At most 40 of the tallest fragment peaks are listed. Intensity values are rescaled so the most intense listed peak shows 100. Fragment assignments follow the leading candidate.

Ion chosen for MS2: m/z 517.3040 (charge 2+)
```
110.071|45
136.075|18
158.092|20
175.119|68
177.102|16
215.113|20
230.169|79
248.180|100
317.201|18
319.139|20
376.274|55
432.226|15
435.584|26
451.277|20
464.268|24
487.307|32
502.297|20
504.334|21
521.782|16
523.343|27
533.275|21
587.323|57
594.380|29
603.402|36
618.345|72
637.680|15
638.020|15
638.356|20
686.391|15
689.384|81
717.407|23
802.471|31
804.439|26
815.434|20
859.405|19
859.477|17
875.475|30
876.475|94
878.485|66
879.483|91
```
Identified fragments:
175.119 → y1+
717.407 → y7+
317.201 → b1+
487.307 → b3+
618.345 → b4+
689.384 → b5+
802.471 → b6+
158.092 → y1-NH3+
215.113 → y2-NH3+
230.169 → tag ion
Plausible peptides:
- (tmt)-SVAMALGR - 99%
Mods: a TMT 6/10/11-plex tag on the N-terminus; Error: -1.8 ppm; Precursor neutral mass: 1032.593 Da

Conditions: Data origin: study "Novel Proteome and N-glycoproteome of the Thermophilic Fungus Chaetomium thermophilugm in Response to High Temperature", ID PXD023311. The sample was taken from Thermochaetoides thermophila. Recorded for this sample: strain: CGMCC 3.17990; material: mycelium; medium: CCM medium; time: 3 days growth; temperature: 30, 50 and 55 °C mixed in one TMT set; fraction: 11. Digestion enzyme: trypsin. Tandem mass spectra were obtained on Q Exactive Plus by means of HCD fragmentation.